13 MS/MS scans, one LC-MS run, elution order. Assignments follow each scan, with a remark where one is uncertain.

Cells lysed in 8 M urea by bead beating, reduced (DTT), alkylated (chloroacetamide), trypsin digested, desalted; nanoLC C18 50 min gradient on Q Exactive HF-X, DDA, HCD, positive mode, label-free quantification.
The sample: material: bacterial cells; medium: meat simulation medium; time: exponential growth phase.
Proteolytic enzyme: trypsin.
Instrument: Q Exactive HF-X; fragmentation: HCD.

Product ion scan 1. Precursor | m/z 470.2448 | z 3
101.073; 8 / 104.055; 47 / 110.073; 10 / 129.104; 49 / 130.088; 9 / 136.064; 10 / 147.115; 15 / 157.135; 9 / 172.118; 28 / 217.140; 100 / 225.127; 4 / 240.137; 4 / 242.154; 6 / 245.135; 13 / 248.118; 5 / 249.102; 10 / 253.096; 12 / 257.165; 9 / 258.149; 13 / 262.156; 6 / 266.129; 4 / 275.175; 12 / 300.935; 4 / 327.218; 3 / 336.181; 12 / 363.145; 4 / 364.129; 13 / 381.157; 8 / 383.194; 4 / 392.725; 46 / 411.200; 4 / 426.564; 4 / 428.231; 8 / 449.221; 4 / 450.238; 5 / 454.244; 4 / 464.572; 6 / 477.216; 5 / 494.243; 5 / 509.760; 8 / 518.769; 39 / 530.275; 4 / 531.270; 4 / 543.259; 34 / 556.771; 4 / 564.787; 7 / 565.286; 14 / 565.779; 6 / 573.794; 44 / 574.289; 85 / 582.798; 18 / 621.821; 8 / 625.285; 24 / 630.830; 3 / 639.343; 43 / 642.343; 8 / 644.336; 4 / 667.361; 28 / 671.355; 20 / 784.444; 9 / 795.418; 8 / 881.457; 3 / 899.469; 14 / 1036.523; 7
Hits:
- MIQHDIKDH[+15.9949]QK (prob. 0.90)
Mass error: +14.0 ppm
Taxon: Carnobacterium divergens
Interpreted peaks:
y1+	147.115
y2+	275.175
y3+	428.231
y4+	543.259
y5+	671.355
y5++	336.181
y6+	784.444
y6++	392.725
y7+	899.469
y7++	450.238
y8+	1036.523
y8++	518.769
y9++	582.798
y10++	639.343
y10+++	426.564
b2+	245.135
b5+	625.285
y1-H2O+	129.104
y1-NH3+	130.088
y2-H2O+	257.165
y2-NH3+	258.149
y3-NH3+	411.200
y7-H2O+	881.457
y8-H2O++	509.760
y9-H2O++	573.794
y9-NH3++	574.289
y10-NH3++	630.830
a2+	217.140
prec-NH3+++	464.572
int(IQ)	242.154
int(HD)	253.096
int(QH)	266.129
int(QHD)	381.157
int(IQHD)	494.243
imm(Q)	101.073
imm(M)	104.055
imm(H)	110.073

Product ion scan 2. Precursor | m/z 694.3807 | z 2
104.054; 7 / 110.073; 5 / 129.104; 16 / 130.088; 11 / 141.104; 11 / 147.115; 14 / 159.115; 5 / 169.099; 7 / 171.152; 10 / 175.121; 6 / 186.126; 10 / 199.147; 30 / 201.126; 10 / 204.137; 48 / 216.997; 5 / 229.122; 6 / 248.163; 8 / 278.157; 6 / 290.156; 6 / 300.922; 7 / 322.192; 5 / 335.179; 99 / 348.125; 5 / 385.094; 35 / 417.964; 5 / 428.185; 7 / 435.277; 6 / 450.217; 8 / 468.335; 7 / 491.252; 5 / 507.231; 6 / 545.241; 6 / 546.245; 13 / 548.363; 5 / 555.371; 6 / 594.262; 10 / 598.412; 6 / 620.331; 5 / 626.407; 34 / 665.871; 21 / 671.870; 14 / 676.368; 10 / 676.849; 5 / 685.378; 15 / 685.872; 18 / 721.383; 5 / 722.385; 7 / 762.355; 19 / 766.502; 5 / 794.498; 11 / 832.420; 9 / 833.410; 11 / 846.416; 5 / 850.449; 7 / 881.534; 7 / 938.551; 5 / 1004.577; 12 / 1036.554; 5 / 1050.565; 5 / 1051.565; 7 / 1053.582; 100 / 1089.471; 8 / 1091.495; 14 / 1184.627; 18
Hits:
- RVVISAPASGDM[+57.0215]K (prob. 0.50)
- RVVISAPASGDMK[+57.0215] (prob. 0.20)
Localization is not certain.
Interpreted peaks, assuming the first:
y1+	147.115
y2+	335.179
y4+	507.231
y5+	594.262
y7+	762.355
b4+	468.335
b5+	555.371
b6+	626.407
b8+	794.498
b9+	881.534
b10+	938.551
b11+	1053.582
y1-H2O+	129.104
y1-NH3+	130.088
b11-NH3+	1036.554
a6+	598.412
a8+	766.502
prec-H2O++	685.378
prec-NH3++	685.872
int(AP-CO)	141.104
int(AP)	169.099
int(VV-CO)	171.152
int(VV)	199.147
int(IS)	201.126
int(PASGD)	428.185
imm(M)	104.054

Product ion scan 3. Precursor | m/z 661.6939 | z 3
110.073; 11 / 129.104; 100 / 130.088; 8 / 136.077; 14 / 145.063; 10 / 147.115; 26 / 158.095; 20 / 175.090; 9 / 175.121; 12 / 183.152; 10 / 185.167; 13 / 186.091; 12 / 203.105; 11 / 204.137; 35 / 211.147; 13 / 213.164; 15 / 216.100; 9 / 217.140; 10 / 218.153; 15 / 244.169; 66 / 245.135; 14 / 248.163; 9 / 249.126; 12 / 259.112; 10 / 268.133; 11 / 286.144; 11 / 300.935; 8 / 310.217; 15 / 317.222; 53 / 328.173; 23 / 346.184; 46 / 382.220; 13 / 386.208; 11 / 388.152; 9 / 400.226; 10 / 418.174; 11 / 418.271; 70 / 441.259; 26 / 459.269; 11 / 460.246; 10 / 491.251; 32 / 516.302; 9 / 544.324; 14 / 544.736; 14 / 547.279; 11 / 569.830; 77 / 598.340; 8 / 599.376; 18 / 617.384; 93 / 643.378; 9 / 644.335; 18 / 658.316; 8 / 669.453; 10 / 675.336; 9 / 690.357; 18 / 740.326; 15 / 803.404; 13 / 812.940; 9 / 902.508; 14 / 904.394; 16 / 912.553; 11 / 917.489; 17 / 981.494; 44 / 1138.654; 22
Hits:
- TEKPIVYAVPGHPM[+15.9949]VAEK picked at isotope +1 (prob. 0.60)
Interpreted peaks:
y1+	147.115
y6+	690.357
y9+	981.494
y9++	491.251
b8+	902.508
y1-H2O+	129.104
y1-NH3+	130.088
y9-CH4SO+	917.489
a2+	203.105
imm(H)	110.073
imm(Y)	136.077

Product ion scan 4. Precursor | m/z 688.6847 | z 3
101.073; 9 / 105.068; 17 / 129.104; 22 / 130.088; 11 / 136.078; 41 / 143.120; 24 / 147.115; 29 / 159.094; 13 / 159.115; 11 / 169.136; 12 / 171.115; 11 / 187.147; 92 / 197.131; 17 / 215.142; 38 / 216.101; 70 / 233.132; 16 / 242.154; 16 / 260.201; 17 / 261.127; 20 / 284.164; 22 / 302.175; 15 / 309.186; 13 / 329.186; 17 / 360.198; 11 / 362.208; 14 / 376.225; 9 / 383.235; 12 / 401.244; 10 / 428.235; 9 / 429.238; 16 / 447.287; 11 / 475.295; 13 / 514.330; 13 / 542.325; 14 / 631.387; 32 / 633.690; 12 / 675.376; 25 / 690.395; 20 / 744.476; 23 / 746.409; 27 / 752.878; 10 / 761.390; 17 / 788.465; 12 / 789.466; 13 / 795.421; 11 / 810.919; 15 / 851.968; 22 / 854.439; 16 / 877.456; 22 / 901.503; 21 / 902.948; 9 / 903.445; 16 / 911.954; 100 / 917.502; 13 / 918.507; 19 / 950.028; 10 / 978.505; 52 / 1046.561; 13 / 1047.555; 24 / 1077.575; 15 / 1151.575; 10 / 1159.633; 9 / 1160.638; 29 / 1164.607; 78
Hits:
- AGIN[+0.9840]SVQELTDKSEAEMIK (prob. 0.90)
Mass error: +11.1 ppm
Interpreted peaks:
y1+	147.115
y2+	260.201
y10+	1151.575
y13++	761.390
y14++	810.919
y15++	854.439
y16++	911.954
b3+	242.154
y1-H2O+	129.104
y1-NH3+	130.088
y13-NH3++	752.878
y16-H2O++	902.948
y16-NH3++	903.445
a2+	101.073

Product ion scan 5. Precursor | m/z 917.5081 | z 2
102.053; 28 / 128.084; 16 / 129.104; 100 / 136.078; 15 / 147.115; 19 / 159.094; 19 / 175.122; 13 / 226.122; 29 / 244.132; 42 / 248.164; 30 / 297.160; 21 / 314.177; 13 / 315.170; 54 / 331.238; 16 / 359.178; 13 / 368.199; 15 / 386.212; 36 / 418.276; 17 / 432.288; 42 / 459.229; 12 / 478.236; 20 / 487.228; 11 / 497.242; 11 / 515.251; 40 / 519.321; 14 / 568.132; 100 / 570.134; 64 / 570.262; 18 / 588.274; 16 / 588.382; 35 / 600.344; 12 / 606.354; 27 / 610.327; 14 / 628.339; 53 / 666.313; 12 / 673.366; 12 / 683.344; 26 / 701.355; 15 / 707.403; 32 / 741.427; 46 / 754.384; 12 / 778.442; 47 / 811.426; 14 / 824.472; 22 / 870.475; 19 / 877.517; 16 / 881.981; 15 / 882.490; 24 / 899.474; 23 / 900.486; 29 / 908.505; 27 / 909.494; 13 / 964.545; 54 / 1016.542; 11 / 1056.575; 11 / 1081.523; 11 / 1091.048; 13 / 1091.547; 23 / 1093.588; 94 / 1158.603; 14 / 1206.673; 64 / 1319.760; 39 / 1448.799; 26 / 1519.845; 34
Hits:
- AN[+0.9840]KAELIESVATSTGLTK (prob. 0.99)
Mass error: +15.5 ppm
Interpreted peaks:
y1+	147.115
y2+	248.164
y4+	418.276
y5+	519.321
y6+	606.354
y7+	707.403
y8+	778.442
y9+	877.517
y10+	964.545
y11+	1093.588
y12+	1206.673
y13+	1319.760
y14+	1448.799
y15+	1519.845
y16++	824.472
y17++	881.981
b3+	315.170
b4+	386.212
b5+	515.251
b6+	628.339
b7+	741.427
b8+	870.475
b10+	1056.575
y1-H2O+	129.104
b3-H2O+	297.160
b4-H2O+	368.199
b5-H2O+	497.242
b6-H2O+	610.327
a6+	600.344
prec-H2O++	908.505
int(N[+0.9840]K)	244.132
int(AEL)	314.177
y17++ isotope	882.490

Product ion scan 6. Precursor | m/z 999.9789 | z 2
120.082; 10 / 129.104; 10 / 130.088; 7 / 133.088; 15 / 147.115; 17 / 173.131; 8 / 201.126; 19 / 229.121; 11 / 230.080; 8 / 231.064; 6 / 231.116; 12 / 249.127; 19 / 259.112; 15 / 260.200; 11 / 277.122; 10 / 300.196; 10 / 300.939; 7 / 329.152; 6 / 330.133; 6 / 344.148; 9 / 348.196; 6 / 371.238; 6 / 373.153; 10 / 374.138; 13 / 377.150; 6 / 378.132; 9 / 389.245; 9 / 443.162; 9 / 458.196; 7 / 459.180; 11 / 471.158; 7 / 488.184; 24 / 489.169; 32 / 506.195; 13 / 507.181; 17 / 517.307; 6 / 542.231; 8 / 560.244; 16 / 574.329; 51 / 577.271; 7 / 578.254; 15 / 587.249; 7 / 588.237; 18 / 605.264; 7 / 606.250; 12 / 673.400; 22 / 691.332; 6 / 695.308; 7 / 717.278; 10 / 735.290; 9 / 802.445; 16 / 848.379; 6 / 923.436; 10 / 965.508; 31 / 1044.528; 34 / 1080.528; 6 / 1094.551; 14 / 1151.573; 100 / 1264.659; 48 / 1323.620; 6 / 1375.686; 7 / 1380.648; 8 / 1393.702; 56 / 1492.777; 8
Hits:
- EFN[+0.9840]DVELGEYEVGQEIK (prob. 0.85)
Mass error: +16.3 ppm
Taxon: Carnobacterium divergens
Interpreted peaks:
y1+	147.115
y2+	260.200
y3+	389.245
y4+	517.307
y5+	574.329
y6+	673.400
y7+	802.445
y8+	965.508
y9+	1094.551
y10+	1151.573
y11+	1264.659
y12+	1393.702
y13+	1492.777
b2+	277.122
b4+	507.181
b5+	606.250
b6+	735.290
b7+	848.379
y1-H2O+	129.104
y1-NH3+	130.088
y3-H2O+	371.238
y12-H2O+	1375.686
b2-H2O+	259.112
b3-H2O+	374.138
b4-H2O+	489.169
b5-H2O+	588.237
b6-H2O+	717.278
a2+	249.127
a5+	578.254
int(VE-CO)	201.126
int(VE)	229.121
int(N[+0.9840]D)	231.064
int(N[+0.9840]DV)	330.133
int(DVE)	344.148
int(FN[+0.9840]D)	378.132
int(N[+0.9840]DVE)	459.180
imm(F)	120.082

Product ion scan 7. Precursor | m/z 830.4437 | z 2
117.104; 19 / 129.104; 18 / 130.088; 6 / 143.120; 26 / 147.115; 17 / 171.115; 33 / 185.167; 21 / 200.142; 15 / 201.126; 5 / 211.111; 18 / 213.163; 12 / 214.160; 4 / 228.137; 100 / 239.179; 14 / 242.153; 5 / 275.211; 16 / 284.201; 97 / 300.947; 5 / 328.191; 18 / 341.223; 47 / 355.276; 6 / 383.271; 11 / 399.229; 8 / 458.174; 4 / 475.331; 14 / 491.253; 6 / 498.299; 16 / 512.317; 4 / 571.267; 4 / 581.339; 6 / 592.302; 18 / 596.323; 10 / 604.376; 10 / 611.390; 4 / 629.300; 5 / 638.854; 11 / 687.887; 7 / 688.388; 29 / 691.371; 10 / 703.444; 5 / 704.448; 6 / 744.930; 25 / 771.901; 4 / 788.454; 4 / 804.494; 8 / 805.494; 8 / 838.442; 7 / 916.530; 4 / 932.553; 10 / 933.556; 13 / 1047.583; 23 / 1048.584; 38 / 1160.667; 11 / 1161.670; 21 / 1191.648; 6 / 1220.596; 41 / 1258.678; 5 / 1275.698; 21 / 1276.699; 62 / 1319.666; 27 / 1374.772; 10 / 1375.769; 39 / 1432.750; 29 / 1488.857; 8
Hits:
- VQLVGDD[-18.0106]LFVTNTEK (prob. 0.50)
- VQLVGD[-18.0106]DLFVTNTEK (prob. 0.40)
Localization is not certain.
Interpreted peaks, assuming the first:
y1+	147.115
y4+	491.253
y5+	592.302
y6+	691.371
y7+	838.442
y11+	1220.596
y12+	1319.666
y13+	1432.750
b2+	228.137
b3+	341.223
y1-H2O+	129.104
y1-NH3+	130.088
y14-H2O++	771.901
b2-NH3+	211.111
a2+	200.142

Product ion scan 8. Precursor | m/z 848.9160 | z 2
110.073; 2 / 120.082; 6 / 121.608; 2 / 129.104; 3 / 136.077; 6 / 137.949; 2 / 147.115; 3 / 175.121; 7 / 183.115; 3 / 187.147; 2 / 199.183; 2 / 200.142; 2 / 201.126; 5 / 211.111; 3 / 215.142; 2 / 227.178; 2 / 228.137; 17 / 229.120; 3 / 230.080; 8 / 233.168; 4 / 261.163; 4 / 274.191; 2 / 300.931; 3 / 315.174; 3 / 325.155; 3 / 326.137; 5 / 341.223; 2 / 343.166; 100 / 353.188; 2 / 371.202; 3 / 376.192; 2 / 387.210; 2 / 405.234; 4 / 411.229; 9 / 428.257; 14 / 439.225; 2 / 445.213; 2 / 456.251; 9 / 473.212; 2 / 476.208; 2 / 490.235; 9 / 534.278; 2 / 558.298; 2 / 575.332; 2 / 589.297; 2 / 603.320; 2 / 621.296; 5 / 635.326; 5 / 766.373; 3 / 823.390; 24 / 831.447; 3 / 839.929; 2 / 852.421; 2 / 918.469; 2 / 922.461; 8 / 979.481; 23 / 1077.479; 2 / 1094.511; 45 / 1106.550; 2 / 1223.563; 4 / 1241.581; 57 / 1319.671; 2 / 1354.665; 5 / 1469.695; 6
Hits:
- INDIFN[+0.9840]GVGMTEMVR (prob. 0.99)
Mass error: +12.6 ppm
Taxon: Carnobacterium divergens
Interpreted peaks:
y1+	175.121
y2+	274.191
y3+	405.234
y4+	534.278
y5+	635.326
y6+	766.373
y7+	823.390
y8+	922.461
y9+	979.481
y10+	1094.511
y11+	1241.581
y11++	621.296
y12+	1354.665
y13+	1469.695
b2+	228.137
b3+	343.166
b4+	456.251
b5+	603.320
y10-NH3+	1077.479
y11-H2O+	1223.563
b2-NH3+	211.111
b3-H2O+	325.155
b3-NH3+	326.137
b4-NH3+	439.225
a2+	200.142
a3+	315.174
a4+	428.257
int(DI-CO)	201.126
int(DI)	229.120
int(ND)	230.080
int(IF-CO)	233.168
int(IF)	261.163
int(DIF)	376.192
int(NDIF)	490.235
imm(F)	120.082

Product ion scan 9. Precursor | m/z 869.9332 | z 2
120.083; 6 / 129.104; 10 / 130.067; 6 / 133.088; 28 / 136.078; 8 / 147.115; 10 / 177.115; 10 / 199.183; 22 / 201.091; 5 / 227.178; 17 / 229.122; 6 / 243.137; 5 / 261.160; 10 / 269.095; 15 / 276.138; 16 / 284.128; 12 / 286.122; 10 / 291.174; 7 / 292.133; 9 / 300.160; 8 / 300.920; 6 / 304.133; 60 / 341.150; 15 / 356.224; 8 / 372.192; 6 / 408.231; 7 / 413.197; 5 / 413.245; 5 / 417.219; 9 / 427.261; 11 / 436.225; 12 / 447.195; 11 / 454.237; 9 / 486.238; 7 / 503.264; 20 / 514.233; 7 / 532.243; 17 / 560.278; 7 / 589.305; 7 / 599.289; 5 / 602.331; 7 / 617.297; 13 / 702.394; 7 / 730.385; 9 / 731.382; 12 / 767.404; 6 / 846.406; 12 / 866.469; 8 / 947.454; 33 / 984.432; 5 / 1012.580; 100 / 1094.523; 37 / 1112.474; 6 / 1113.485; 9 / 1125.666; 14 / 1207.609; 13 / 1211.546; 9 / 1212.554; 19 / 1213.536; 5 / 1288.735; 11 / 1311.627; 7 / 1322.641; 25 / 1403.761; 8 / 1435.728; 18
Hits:
- TW[+15.9949]LDLFTDEVNQNK (prob. 0.75)
Interpreted peaks:
y1+	147.115
y2+	261.160
y4+	503.264
y5+	602.331
y6+	731.382
y7+	846.406
y8+	947.454
y9+	1094.523
y10+	1207.609
y11+	1322.641
y12+	1435.728
b2+	304.133
b3+	417.219
b4+	532.243
y1-H2O+	129.104
y3-NH3+	372.192
y4-NH3+	486.238
b2-H2O+	286.122
b4-H2O+	514.233
a2+	276.138
imm(F)	120.083

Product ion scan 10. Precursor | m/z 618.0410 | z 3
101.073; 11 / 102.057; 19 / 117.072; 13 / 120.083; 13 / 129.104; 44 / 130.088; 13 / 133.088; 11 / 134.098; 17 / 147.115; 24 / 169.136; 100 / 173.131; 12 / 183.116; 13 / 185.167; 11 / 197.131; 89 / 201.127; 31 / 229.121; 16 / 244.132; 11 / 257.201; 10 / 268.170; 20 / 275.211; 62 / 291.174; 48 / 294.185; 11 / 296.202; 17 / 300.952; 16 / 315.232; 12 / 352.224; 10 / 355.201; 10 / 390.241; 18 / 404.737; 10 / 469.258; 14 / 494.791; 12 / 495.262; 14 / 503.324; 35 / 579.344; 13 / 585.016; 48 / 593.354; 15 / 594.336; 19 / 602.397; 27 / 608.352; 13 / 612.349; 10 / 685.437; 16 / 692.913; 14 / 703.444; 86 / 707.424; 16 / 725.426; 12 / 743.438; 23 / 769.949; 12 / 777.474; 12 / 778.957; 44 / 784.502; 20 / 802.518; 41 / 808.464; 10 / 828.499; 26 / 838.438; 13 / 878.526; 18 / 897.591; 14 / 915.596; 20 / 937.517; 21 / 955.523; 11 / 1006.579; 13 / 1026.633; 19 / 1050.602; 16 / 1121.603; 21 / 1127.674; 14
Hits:
- VPVATGSLTE[-18.0106]LVTVLDKK (prob. 0.45)
- VPVATGSLT[-18.0106]ELVTVLDKK (prob. 0.40)
Localization is not certain.
Taxon: Carnobacterium divergens
Interpreted peaks, assuming the first:
y1+	147.115
y2+	275.211
y3+	390.241
y4+	503.324
y5+	602.397
y6+	703.444
y6++	352.224
y7+	802.518
y8+	915.596
y9+	1026.633
y10+	1127.674
y13++	692.913
y14++	743.438
y15++	778.957
y16++	828.499
y17+++	585.016
b2+	197.131
b3+	296.202
b7+	612.349
b8+	725.426
b10+	937.517
b11+	1050.602
y1-H2O+	129.104
y1-NH3+	130.088
y2-H2O+	257.201
y6-H2O+	685.437
y7-H2O+	784.502
y8-H2O+	897.591
y15-H2O++	769.949
b7-H2O+	594.336
b8-H2O+	707.424
b9-H2O+	808.464
a2+	169.136
int(SL-CO)	173.131
int(SL-H2O)	183.116
int(SL)	201.127
int(LD)	229.121
int(DK)	244.132
int(PVA)	268.170

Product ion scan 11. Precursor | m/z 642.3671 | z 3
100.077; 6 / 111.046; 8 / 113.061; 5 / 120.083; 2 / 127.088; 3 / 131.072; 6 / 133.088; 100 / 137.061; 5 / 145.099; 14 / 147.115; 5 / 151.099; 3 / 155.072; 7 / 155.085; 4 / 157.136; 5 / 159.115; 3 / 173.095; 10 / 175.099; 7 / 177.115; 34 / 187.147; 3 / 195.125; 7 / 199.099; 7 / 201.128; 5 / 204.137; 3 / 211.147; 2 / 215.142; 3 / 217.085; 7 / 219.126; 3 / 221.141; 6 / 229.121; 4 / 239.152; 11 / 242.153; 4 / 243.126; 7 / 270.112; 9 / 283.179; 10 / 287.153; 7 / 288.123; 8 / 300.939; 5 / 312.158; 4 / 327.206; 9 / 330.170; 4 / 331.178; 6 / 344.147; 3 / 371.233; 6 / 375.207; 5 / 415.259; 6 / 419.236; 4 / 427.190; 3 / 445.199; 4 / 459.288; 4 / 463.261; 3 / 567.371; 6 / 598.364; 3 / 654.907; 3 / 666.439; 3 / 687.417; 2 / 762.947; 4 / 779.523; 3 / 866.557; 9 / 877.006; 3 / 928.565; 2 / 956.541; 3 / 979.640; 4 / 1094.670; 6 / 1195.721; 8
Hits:
- ATDLDTLTDLSLVH[+57.0215]LIK (prob. 0.70)
Interpreted peaks:
y1+	147.115
y3++	187.147
y4+	567.371
y5+	666.439
y6+	779.523
y7+	866.557
y8+	979.640
y9+	1094.670
y10+	1195.721
y10++	598.364
y11++	654.907
y13++	762.947
y15++	877.006
b2+	173.095
b3+	288.123
b2-H2O+	155.085
b3-H2O+	270.112
a2+	145.099
int(TDL-H2O)	312.158
int(TDL)	330.170
int(DLD)	344.147
int(TDLD)	445.199

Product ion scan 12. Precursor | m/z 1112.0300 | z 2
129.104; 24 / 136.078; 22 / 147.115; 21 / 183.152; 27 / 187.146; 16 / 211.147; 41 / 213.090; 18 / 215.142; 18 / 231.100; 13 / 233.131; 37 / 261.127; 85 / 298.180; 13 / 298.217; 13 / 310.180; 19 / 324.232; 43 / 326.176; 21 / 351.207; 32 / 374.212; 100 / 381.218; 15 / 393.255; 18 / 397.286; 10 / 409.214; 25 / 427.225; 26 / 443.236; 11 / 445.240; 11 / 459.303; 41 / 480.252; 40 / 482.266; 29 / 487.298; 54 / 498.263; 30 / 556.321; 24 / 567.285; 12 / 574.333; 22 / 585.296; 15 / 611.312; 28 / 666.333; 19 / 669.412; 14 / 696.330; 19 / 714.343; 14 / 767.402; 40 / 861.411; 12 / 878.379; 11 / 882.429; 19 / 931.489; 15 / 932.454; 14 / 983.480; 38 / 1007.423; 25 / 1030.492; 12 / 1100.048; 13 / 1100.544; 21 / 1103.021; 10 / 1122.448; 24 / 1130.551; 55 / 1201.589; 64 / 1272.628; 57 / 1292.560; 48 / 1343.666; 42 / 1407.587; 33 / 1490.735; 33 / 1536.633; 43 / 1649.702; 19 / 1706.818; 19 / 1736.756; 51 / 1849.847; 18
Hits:
- YPIISIEDGLDEN[-17.0265]DWEGFK (prob. 0.75)
Interpreted peaks:
y1+	147.115
y3+	351.207
y4+	480.252
y5+	666.333
y7+	878.379
y8+	1007.423
y9+	1122.448
y11+	1292.560
y12+	1407.587
y13+	1536.633
y15+	1736.756
y16+	1849.847
y18++	1030.492
b2+	261.127
b3+	374.212
b4+	487.298
b5+	574.333
b8+	931.489
y1-H2O+	129.104
b5-H2O+	556.321
b6-H2O+	669.412
a2+	233.131
a4+	459.303
prec-H2O++	1103.021
int(PI-CO)	183.152
int(PI)	211.147
int(PII)	324.232
imm(Y)	136.078

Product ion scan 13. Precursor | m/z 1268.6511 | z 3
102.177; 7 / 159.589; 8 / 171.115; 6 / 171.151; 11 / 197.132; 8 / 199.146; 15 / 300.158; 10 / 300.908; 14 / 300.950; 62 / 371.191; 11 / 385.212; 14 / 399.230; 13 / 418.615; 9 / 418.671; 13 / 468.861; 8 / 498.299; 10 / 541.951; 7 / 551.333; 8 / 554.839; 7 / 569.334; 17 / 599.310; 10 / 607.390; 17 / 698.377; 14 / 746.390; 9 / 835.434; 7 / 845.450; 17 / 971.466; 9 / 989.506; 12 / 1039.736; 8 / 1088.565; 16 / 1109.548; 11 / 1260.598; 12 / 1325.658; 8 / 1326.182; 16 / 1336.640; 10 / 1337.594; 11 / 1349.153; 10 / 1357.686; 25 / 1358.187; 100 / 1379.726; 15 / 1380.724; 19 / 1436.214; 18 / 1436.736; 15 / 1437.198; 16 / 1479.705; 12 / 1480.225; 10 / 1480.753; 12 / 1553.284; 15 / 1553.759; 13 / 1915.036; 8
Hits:
- VVEGLAEFSGVPVWN[+0.9840]GLTDEWHPTQM[+15.9949]IADFLTVK picked at isotope +1 (prob. 0.85)
Taxon: Carnobacterium divergens
Interpreted peaks:
y5+	607.390
y12+	1379.726
y19++	1109.548
y23++	1358.187
y25++	1436.214
y27++	1553.284
b2+	199.146
b4+	385.212
b5+	498.299
b6+	569.334
b7+	698.377
b8+	845.450
b10+	989.506
b11+	1088.565
y23-H2O++	1349.153
b6-H2O+	551.333
a2+	171.151
int(EGL)	300.158
int(VEGL)	399.230
y12+ isotope	1380.724